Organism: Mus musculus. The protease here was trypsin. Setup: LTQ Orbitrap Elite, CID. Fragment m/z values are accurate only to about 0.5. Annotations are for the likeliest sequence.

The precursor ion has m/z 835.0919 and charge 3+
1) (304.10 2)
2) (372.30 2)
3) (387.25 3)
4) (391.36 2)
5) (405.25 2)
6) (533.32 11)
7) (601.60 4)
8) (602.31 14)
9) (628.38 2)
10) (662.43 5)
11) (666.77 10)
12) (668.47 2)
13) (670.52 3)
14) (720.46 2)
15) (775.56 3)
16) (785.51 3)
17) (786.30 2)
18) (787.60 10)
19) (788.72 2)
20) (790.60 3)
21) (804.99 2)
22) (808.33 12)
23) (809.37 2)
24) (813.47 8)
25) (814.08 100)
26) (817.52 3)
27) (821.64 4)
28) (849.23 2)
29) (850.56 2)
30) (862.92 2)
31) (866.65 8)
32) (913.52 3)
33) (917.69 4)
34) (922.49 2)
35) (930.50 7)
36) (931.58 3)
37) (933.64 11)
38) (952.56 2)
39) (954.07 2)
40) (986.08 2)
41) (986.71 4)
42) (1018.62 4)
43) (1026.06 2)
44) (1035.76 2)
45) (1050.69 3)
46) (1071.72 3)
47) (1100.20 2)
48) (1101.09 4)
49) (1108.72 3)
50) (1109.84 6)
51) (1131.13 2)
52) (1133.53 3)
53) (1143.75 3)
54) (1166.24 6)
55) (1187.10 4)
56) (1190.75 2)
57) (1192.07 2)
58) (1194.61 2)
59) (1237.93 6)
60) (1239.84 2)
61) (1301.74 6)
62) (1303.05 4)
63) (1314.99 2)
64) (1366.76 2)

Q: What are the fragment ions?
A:
- 405.25: y3
- 533.32: y4
- 662.43: y5
- 775.56: y6
- 933.64: y8
- 666.77: y11^2
- 787.60: y13^2
- 602.31: b5
- 930.50: b8
- 1301.74: b11
- 821.64: b14^2
- 986.08: b17^2
- 387.25: y3-H2O
- 1071.72: y9-H2O
- 913.52: b8-NH3
- 931.58: b8 isotope

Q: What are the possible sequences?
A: RANLM[Oxidation]QAEIEELRASLEQTER
Estimated probability: 99%